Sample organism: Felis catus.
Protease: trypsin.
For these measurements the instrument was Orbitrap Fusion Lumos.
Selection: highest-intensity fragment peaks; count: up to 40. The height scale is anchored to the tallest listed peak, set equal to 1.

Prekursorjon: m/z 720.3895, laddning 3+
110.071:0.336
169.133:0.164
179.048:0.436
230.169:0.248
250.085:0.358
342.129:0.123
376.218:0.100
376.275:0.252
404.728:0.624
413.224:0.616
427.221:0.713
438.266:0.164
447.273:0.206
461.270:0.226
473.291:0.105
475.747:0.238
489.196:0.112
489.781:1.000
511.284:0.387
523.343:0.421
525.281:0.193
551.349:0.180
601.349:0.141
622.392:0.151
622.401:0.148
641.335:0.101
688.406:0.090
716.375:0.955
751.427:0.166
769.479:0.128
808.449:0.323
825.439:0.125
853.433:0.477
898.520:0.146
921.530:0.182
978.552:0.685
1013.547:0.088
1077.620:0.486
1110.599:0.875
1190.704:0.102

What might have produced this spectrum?
(+229.16)-SGVQDHPVPDEFVFK(+229.16) [secure]

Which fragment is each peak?
H immonium (110.071); cleaved tag (230.169); PDE internal (342.129); y1 (376.275); b6++ (427.221); b3 (473.291); b7++ (475.747); PDEF internal (489.196); y2 (523.343); b8++ (525.281); b4 (601.349); b5 (716.375); y4 (769.479); a6 (825.439); b6 (853.433); y5 (898.520); y6 (1013.547); y7 (1110.599)

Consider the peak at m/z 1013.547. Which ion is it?
Ion: y6. m/z: 1013.547. Corresponds to the last 6 residues (DEFVFK), charge 1+.